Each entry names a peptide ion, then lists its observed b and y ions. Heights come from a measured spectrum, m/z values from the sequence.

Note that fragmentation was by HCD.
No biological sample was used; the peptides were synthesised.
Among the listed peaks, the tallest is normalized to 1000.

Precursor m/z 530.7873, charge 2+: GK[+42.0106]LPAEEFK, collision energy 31
> 147.1128	30 y1
> 228.1343	1000 b2
> 294.1812	60 y2
> 341.2183	130 b3
> 360.6818	20 y6²⁺
> 423.2238	40 y3
> 552.2664	30 y4
> 623.3035	30 y5
> 720.3563	370 y6
> 833.4404	80 y7

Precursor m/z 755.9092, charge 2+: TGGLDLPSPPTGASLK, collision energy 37
> 147.1128	30 y1
> 159.0764	110 b2
> 216.0979	330 b3
> 260.1969	20 y2
> 329.1819	70 b4
> 347.2289	50 y3
> 385.7240	80 y8²⁺
> 444.2089	270 b5
> 475.2875	80 y5
> 557.2930	40 b6
> 576.3351	30 y6
> 673.3879	160 y7
> 770.4407	1000 y8
> 857.4727	120 y9
> 954.5255	420 y10
> 1067.6095	50 y11
> 1182.6365	30 y12

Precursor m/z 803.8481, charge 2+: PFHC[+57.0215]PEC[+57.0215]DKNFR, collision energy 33
> 175.1190	40 y1
> 245.1284	30 b2
> 322.1874	30 y2
> 382.1874	260 b3
> 436.2303	20 y3
> 533.2427	30 y8²⁺
> 542.2180	140 b4
> 564.3253	210 y4
> 613.2581	160 y9²⁺
> 679.3522	30 y5
> 681.7875	380 y10²⁺
> 755.3217	90 y11²⁺
> 839.3829	80 y6
> 968.4254	20 y7
> 1043.3710	30 b8
> 1065.4781	1000 y8
> 1225.5089	440 y9
> 1362.5677	70 y10

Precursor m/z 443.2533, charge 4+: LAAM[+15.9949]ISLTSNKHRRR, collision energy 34
> 175.1190	400 y1
> 185.1284	240 b2
> 256.1656	130 b3
> 312.6937	10 y4²⁺
> 318.5215	10 y7³⁺
> 331.2201	20 y2
> 352.2041	30 y8³⁺
> 376.7411	30 y5²⁺
> 403.2010	150 b4
> 418.9095	30 y10³⁺
> 433.7626	40 y6²⁺
> 456.6041	10 y11³⁺
> 477.2786	220 y7²⁺
> 505.6159	40 y12³⁺
> 516.2850	40 b5
> 527.8025	580 y8²⁺
> 529.2950	30 y13³⁺
> 584.3445	430 y9²⁺
> 603.3171	10 b6
> 627.8605	1000 y10²⁺
> 684.4026	530 y11²⁺
> 757.9203	30 y12²⁺

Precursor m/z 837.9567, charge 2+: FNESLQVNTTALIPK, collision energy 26
> 147.1128	40 y1
> 244.1656	1000 y2
> 262.1186	310 b2
> 357.2496	190 y3
> 391.1612	200 b3
> 470.3337	50 y4
> 478.1932	110 b4
> 541.3708	50 y5
> 591.2773	100 b5
> 599.3637	10 y11²⁺
> 642.4185	50 y6
> 707.4010	20 y13²⁺
> 719.3359	80 b6
> 743.4662	70 y7
> 818.4043	90 b7
> 857.5091	380 y8
> 932.4472	10 b8
> 956.5775	380 y9
> 1033.4949	10 b9
> 1084.6361	440 y10
> 1134.5426	10 b10
> 1197.7201	150 y11
> 1205.5797	30 b11
> 1284.7522	190 y12
> 1318.6637	50 b12
> 1413.7948	110 y13
> 1431.7478	50 b13

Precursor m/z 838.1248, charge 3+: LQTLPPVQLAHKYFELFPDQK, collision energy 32
> 147.1128	80 y1
> 242.1499	580 b2
> 275.1714	220 y2
> 343.1976	420 b3
> 390.1983	50 y3
> 487.2511	760 y4
> 634.3195	190 y5
> 882.4594	60 y14²⁺
> 980.5200	120 y16²⁺
> 1023.5146	40 y8
> 1029.0464	1000 y17²⁺
> 1085.5884	80 y18²⁺
> 1136.1123	110 y19²⁺
> 1186.5779	100 y9
> 1314.6729	70 y10
> 1451.7318	60 y11
> 1522.7689	50 y12

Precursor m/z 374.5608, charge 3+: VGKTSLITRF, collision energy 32
> 166.0863	100 y1
> 285.1921	40 b3
> 322.1874	90 y2
> 350.2236	50 b7²⁺
> 386.2398	30 b4
> 423.2350	1000 y3
> 473.2718	80 b5
> 536.3191	740 y4
> 586.3559	100 b6
> 649.4032	160 y5
> 736.4352	350 y6
> 837.4828	560 y7

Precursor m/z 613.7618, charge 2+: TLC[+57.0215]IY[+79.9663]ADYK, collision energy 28
> 147.1128	420 y1
> 215.1390	340 b2
> 310.1761	540 y2
> 375.1697	150 b3
> 425.2031	70 y3
> 496.2402	140 y4
> 506.6959	600 y7²⁺
> 563.2380	60 y8²⁺
> 739.2698	650 y5
> 852.3539	510 y6
> 1012.3846	1000 y7
> 1125.4686	20 y8

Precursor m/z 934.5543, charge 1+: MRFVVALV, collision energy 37
> 231.1703	111 y2
> 288.1489	1000 b2
> 435.2173	333 b3
> 534.2857	296 b4
> 633.3541	370 b5
> 704.3912	593 b6
> 817.4753	296 b7

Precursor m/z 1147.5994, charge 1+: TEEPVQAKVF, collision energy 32
> 231.0975	450 b2
> 360.1401	440 b3
> 393.2496	390 y3
> 457.1929	140 b4
> 464.2867	280 y4
> 556.2613	310 b5
> 592.3453	190 y5
> 684.3199	440 b6
> 755.3570	810 b7
> 788.4665	490 y7
> 883.4520	210 b8
> 917.5091	180 y8
> 982.5204	1000 b9

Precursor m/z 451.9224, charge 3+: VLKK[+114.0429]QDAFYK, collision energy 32
> 147.1128	500 y1
> 213.1598	130 b2
> 310.1761	560 y2
> 457.2445	190 y3
> 507.2562	70 y7²⁺
> 528.2817	370 y4
> 571.3036	1000 y8²⁺
> 627.8457	820 y9²⁺
> 643.3086	260 y5
> 771.3672	240 y6
> 897.5153	30 b7
> 1013.5051	360 y7
> 1141.6000	30 y8

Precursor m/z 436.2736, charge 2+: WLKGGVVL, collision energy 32
> 132.1019	1000 y1
> 231.1703	300 y2
> 243.1472	30 b4²⁺
> 300.1707	130 b2
> 321.1921	20 b6²⁺
> 428.2656	50 b3
> 485.2871	70 b4
> 542.3085	140 b5
> 572.3766	230 y6
> 641.3770	950 b6
> 685.4607	140 y7
> 740.4454	190 b7

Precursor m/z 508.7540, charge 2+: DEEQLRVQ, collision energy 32
> 147.0764	300 y1
> 245.0768	680 b2
> 246.1448	150 y2
> 374.1194	150 b3
> 402.2459	600 y3
> 502.1780	50 b4
> 515.3300	770 y4
> 643.3886	780 y5
> 771.3632	220 b6
> 772.4312	1000 y6
> 870.4316	90 b7

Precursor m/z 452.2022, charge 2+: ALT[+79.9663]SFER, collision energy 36
> 175.1190	670 y1
> 185.1284	200 b2
> 269.6346	20 y4²⁺
> 304.1616	200 y2
> 366.1425	20 b3
> 451.2299	510 y3
> 538.2620	1000 y4